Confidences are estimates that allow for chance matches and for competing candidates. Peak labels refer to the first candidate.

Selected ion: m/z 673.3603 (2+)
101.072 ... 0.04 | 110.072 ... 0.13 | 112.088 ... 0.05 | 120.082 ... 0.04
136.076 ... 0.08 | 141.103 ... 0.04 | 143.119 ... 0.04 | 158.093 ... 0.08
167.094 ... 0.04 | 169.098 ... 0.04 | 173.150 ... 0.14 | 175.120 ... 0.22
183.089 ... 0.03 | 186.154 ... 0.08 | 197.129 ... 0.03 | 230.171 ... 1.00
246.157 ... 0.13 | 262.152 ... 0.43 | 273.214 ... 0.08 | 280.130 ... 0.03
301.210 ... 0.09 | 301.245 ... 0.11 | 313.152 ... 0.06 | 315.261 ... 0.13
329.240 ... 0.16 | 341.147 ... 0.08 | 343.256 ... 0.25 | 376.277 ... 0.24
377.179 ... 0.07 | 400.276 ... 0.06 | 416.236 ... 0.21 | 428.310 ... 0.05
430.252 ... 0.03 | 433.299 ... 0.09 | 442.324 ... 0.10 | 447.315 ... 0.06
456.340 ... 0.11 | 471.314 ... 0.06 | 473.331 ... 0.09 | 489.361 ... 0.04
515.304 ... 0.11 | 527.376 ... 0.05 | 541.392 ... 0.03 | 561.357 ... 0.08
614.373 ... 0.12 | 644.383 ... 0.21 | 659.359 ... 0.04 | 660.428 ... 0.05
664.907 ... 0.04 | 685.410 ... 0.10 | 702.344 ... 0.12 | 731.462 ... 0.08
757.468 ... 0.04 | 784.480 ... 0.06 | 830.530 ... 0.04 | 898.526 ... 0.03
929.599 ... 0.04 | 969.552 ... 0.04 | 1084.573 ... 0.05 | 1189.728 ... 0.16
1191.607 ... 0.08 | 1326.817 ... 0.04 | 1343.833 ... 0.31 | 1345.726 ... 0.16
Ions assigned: y1 175.120; y2 262.152; y3 377.179; y6 702.344; b1 329.240; b2 428.310; b4 644.383; b5 757.468; b7 969.552; b8 1084.573; y1-NH3 158.093; a1 301.245; precursor 1345.726; imm(R-NH3) 112.088; tag ion 230.171
ID: (+229.16)-VVTDLPDDSR
Confidence: high
Modified residues: a TMT 6/10/11-plex tag on the N-terminus
Formula: C54[13C]4H97N14[15N]O21
Calculated monoisotopic mass: 1344.7088 Da
Backbone bonds with an ion: 7 of 9
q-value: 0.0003
Protein's organism: Cupriavidus necator
Precursor neutral mass: 1344.706 Da
Specificity: one end was not made by the enzyme
Stretches of unproven order: T3-D4, P6-D7

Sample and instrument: The origin of the sample is Cupriavidus necator H16. Conditions of this sample: strain: H16; material: cells. The digesting enzyme was trypsin. MS/MS acquired on Q Exactive. Where isotope peaks gave a fragment's charge, it was converted to its singly charged m/z.